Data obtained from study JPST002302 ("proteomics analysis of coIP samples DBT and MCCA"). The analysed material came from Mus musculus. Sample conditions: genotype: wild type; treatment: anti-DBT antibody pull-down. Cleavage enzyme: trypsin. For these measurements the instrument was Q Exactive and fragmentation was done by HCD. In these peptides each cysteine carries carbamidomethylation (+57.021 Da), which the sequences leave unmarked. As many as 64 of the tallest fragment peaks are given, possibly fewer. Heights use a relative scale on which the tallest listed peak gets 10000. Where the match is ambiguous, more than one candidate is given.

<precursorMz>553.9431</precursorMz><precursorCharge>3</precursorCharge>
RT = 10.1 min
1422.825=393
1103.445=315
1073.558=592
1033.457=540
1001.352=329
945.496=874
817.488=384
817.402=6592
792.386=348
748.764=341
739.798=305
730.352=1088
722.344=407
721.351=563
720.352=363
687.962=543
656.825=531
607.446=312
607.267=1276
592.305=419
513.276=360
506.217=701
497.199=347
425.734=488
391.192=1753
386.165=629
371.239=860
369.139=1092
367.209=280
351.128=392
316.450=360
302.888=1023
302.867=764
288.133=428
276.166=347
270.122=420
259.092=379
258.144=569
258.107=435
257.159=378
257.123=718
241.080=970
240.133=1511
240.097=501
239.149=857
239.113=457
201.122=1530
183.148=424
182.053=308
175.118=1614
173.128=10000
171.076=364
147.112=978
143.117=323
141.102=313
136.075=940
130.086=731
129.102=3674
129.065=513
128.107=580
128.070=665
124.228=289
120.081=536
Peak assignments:
175.118 y1 +R
391.192 y3 +SQ[+0.9840]
506.217 y4 +D
607.267 y5 +T
720.352 y6 +L
817.402 y7 +P
945.496 y8 +K
1073.558 y9 +Q
730.352 y12 2+ +EEQ
201.122 b2 +SI
592.305 y10-H2O 2+
656.825 y11-H2O 2+
721.351 y12-H2O 2+
173.128 a2
240.097 internal-EQ-H2O
241.080 internal-EE-H2O
257.123 internal-QQ
257.159 internal-QK
258.107 internal-EQ
259.092 internal-EE
386.165 internal-EQQ
Assignment: SIEEQQKPLTDSQ[+0.9840]R, probability 98%
Precursor error: -2.2 ppm | Bond coverage: 9 of 13 | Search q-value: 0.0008 | Residues whose order the peaks leave open: S1-I2, E3-Q5, S12-Q13